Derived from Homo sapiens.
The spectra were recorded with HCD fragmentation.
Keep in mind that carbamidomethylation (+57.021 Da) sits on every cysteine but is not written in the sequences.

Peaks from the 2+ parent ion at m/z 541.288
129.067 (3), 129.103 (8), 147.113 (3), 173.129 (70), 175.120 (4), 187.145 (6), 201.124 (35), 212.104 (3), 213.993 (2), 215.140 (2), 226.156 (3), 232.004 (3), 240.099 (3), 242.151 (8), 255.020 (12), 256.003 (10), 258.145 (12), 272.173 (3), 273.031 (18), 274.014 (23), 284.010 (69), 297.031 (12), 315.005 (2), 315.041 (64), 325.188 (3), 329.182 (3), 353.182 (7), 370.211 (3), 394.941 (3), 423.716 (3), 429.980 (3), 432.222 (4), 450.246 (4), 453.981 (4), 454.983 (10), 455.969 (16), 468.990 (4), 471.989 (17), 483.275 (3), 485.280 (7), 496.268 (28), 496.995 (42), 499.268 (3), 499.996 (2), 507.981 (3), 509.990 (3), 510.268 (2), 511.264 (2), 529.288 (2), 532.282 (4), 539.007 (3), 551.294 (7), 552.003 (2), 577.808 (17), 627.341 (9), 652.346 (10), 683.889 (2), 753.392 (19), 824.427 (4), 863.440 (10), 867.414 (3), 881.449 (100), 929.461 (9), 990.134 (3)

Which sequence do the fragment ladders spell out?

Precursor (2+) at m/z 541.288: neutral mass 1080.561 Da.

y series from the C-terminal end, starting value H2O + H+ (19.018):
y1 175.120: +156.102 = R
y3 450.246: +275.126 = a gap consistent with F + Q, or K + M(+15.99)
y4 551.294: +101.048 = T
y5 652.346: +101.052 = T
y6 753.392: +101.046 = T
y7 824.427: +71.035 = A
y8 881.449: +57.022 = G
Spacing between the final y ion and MH+: 200.12 = a gap consistent with L/I + S, or T + V

b-ion ladder, read starting at the N-terminus, from a single proton (1.007):
b2 201.124: +200.117 = a gap consistent with L/I + S, or T + V
b3 258.145: +57.021 = G
b4 329.182: +71.037 = A

Together the steps give (200.117 Da)GATTT(275.126 Da)R, with each open stretch written as its mass.

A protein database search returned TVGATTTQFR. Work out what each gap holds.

Gap 200.117 -> TV (200.116)
Gap 275.126 -> QF (275.127)
Whole peptide: calculated 1080.556 Da, measured 1080.561.

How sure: high
Ion assignments: 173.129 a2 | 175.120 y1 | 201.124 b2 | 258.145 b3 | 329.182 b4 | 432.222 y8-18(2+) | 450.246 y3 | 532.282 prec-18(2+) | 551.294 y4 | 652.346 y5 | 753.392 y6 | 824.427 y7 | 863.440 y8-18 | 881.449 y8